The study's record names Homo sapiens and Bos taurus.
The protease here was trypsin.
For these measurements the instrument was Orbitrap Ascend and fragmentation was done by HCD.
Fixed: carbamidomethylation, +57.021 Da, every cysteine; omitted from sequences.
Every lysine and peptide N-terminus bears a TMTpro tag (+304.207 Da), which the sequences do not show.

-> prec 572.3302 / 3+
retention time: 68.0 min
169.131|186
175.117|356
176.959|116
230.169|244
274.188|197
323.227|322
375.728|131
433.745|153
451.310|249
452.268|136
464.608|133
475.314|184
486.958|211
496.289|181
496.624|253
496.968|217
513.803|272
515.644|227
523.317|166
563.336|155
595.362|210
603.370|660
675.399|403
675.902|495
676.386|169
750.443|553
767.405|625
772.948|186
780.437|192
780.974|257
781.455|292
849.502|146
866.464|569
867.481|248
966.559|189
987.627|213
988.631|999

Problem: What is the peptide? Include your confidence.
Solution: GLQFVVGDGLHLR
Confidence in the match: 99%
Next best: none close

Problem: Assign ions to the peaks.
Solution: 175.117 y1, 433.745 y8++, 475.314 b2, 595.362 y5, 603.370 b3, 750.443 b4, 767.405 y7, 849.502 b5, 866.464 y8

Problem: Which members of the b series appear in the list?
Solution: b2, b3, b4 and b5.